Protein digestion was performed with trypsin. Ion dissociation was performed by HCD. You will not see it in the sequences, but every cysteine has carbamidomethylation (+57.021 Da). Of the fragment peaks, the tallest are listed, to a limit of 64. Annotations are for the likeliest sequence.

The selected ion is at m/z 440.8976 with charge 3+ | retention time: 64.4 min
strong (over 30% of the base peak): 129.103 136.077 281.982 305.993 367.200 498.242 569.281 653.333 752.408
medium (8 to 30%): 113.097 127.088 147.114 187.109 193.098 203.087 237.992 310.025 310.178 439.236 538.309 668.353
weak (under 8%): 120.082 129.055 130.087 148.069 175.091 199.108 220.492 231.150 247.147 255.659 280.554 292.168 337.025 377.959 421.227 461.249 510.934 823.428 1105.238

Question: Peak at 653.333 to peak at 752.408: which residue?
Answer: The observed gap, 99.075, agrees with the residue mass of valine (V), 99.068.

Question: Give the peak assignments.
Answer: 147.114: y1 +K, 310.178: y2 +Y, 367.200: y3 +G, 498.242: y4 +M, 569.281: y5 +A, 668.353: y6 +V, 292.168: b2 +KY, 439.236: b3 +F, 538.309: b4 +V, 653.333: b5 +D, 752.408: b6 +V, 129.103: y1-H2O, 130.087: y1-NH3, 421.227: b3-H2O, 175.091: int. AM-CO, 203.087: int. AM, 247.147: int. FV, 120.082: imm(F), 136.077: imm(Y)

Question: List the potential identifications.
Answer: KYFVDVAMGYK (confidence 99%)

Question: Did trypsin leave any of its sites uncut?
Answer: 1, located after K1.

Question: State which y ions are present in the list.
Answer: y1, y2, y3, y4, y5 and y6.

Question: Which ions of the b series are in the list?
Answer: b2, b3, b4, b5 and b6.